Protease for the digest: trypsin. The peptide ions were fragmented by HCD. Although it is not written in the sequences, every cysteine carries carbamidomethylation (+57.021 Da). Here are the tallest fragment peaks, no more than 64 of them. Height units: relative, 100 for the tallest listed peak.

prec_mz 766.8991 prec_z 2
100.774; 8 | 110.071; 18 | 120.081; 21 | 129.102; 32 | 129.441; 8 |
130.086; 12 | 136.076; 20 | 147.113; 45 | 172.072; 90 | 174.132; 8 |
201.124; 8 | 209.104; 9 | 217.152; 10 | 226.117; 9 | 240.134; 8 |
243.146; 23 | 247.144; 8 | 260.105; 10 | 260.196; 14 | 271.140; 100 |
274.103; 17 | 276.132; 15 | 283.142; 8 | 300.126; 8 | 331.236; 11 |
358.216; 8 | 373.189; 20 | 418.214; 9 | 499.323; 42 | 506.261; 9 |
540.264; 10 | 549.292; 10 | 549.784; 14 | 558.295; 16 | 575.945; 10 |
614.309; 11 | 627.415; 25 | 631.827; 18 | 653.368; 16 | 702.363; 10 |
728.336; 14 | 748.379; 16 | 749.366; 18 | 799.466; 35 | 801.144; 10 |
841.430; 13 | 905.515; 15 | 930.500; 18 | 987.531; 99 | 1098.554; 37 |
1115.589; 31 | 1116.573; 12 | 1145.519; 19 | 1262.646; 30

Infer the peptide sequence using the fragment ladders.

Precursor m/z 766.8991 at 2+ works out to 1531.784 Da neutral mass.

y series | from C-terminus | start H2O + H+ (19.018):
y1 147.113: +128.095 = K
y2 260.196: +113.083 = L/I
y3 331.236: +71.040 = A
y5 499.323: +168.087 = a gap that could be A + P
y6 627.415: +128.092 = K
y8 799.466: +172.051 = a gap that could be D + G
y9 930.500: +131.034 = M
y10 987.531: +57.031 = G
y11 1115.589: +128.058 = Q
y12 1262.646: +147.057 = F
Remainder from the last y ion to MH+: 270.14 = a gap that could be N + R

b-ion series, N-terminus onward, starting at 1.007 (a proton):
b2 172.072: +171.065 = a gap that could be G + N
b3 271.140: +99.068 = V
b4 418.214: +147.074 = F

Reading, N- to C-terminus: [gap 171.065]VFQGM[gap 172.051]K[gap 168.087]ALK (unresolved stretches are given as masses). L = Leu or Ile.

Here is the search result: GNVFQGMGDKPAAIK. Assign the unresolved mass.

The gap of 171.065 is GN, calculated 171.064.
The gap of 172.051 is GD, calculated 172.048.
The gap of 168.087 is PA, calculated 168.090.
Whole peptide: calculated 1531.782 Da, measured 1531.784.

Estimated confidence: 0.99
Assignments: [(147.11, "y1"), (260.20, "y2"), (331.24, "y3"), (499.32, "y5"), (627.42, "y6"), (799.47, "y8"), (930.50, "y9"), (987.53, "y10"), (1115.59, "y11"), (558.30, "y11^2"), (1262.65, "y12"), (631.83, "y12^2"), (172.07, "b2"), (271.14, "b3"), (418.21, "b4"), (129.10, "y1-18"), (130.09, "y1-17"), (1098.55, "y11-17"), (549.29, "y11-18^2"), (549.78, "y11-17^2"), (243.15, "a3"), (240.13, "internal PAA"), (247.14, "internal VF"), (276.13, "internal FQ"), (120.08, "Imm-F")]